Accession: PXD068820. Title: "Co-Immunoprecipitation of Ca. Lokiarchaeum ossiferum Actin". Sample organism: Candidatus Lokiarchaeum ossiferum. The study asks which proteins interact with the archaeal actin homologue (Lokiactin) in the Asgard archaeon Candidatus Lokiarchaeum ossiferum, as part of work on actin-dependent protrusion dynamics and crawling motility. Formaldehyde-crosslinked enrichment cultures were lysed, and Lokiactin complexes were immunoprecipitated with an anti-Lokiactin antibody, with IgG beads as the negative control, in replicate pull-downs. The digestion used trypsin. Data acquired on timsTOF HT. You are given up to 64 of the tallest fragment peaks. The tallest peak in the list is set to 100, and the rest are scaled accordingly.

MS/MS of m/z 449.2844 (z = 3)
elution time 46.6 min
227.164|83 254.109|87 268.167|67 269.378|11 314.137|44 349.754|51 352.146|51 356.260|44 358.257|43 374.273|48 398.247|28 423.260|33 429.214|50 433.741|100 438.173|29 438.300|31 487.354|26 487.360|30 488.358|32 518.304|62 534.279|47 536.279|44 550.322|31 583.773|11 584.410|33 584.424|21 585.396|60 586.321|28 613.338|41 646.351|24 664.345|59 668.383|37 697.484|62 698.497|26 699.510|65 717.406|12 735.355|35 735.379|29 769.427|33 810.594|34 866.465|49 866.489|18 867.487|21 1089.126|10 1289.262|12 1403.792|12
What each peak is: {"y3 +VKK": 374.273, "y4 +I": 487.360, "y5 +P": 584.410, "y6 +L": 697.484, "y7 +L": 810.594, "b5": 536.279, "b3-18": 268.167}
Possible identities: {"LATYSLLPIVKK": 0.90}
Mods: none
Monoisotopic mass: 1344.8381 Da
Error: -5.0 ppm
Bond coverage: 5 of 11
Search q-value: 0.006
Protein match: Isocitrate dehydrogenase (NADP(+)) (NEF87_000071, A0ABY6HMJ4)
Observed mass: 1344.831 Da